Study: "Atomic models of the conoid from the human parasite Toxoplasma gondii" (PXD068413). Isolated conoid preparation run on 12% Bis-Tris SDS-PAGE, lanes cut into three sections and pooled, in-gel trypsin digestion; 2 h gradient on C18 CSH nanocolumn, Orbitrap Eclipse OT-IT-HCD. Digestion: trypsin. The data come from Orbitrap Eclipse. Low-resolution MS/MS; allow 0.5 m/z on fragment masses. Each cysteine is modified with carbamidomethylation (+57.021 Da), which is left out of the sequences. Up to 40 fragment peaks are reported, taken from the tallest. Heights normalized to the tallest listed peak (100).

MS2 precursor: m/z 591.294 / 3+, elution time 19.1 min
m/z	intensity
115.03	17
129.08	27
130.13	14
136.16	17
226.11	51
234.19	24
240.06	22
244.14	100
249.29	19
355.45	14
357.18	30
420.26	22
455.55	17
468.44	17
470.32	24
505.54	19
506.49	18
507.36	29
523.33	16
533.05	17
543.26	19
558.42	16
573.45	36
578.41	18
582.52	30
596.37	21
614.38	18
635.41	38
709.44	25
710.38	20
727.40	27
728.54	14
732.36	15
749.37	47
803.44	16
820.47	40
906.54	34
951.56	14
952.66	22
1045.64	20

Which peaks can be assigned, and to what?
234.19 [y2], 420.26 [y4], 507.36 [y5], 578.41 [y6], 635.41 [y7], 749.37 [y8], 820.47 [y9], 1045.64 [y11], 523.33 [y11++], 614.38 [b5], 727.40 [b6], 952.66 [b8], 732.36 [y8-NH3], 803.44 [y9-NH3], 596.37 [b5-H2O], 709.44 [y14++ or b6-H2O], 728.54 [b6 M+1]

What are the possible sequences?
  EKPQMLPQANGASGESK - confident